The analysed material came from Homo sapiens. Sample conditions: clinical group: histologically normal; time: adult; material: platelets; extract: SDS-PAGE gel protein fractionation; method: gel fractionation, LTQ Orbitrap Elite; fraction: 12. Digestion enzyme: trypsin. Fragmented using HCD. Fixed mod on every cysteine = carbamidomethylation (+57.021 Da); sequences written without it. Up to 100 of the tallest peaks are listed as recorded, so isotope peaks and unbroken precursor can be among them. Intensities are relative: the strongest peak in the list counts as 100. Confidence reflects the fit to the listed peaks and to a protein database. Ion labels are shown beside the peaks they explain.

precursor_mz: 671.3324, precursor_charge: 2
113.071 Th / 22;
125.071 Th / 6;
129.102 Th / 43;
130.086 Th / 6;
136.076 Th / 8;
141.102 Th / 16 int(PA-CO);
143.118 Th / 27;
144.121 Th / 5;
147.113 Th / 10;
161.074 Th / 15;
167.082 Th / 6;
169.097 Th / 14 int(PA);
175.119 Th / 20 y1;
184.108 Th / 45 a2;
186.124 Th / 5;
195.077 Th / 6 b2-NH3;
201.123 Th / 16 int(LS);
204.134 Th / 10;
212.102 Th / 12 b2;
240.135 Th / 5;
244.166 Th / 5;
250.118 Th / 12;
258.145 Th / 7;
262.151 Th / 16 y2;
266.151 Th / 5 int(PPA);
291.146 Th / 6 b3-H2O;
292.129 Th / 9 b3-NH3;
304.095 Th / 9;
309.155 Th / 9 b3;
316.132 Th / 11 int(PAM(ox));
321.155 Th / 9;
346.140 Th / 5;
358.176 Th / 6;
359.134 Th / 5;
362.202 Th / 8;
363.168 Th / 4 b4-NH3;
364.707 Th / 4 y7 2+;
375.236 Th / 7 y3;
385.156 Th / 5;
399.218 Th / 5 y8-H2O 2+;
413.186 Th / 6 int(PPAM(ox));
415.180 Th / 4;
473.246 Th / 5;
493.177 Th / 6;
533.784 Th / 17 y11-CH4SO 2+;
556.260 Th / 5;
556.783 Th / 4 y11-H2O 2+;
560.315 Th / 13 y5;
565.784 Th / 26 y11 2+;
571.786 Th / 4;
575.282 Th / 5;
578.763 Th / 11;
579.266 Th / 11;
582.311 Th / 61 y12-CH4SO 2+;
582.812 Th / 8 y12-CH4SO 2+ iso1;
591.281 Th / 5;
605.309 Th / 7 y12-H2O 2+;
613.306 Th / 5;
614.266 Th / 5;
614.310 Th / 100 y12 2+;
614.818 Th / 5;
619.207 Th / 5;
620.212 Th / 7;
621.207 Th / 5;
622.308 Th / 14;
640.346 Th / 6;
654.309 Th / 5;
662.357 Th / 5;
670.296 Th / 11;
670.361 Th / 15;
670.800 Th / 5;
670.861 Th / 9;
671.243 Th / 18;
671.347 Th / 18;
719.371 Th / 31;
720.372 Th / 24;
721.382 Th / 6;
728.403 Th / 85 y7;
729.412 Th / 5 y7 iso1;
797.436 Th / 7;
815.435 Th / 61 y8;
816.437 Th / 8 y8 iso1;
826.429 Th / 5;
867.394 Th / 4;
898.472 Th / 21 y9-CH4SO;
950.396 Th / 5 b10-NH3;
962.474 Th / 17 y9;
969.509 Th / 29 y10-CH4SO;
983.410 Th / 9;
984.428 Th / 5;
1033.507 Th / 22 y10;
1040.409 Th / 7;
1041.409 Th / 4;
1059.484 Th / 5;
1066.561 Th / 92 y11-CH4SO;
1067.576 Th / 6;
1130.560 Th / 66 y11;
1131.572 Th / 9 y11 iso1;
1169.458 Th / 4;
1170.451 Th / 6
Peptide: NPPAM(ox)SPAGQLSR
Probability: 99%
PTMs: oxidation on M5; Formula: C55H92N18O19S; Precursor error: -0.3 ppm; Share of listed intensity explained: 61%; Protein match: Thromboxane A2 receptor (TBXA2R, P21731); Protein positions: 272-284; Species: Homo sapiens; Neutral mass: 1340.650 Da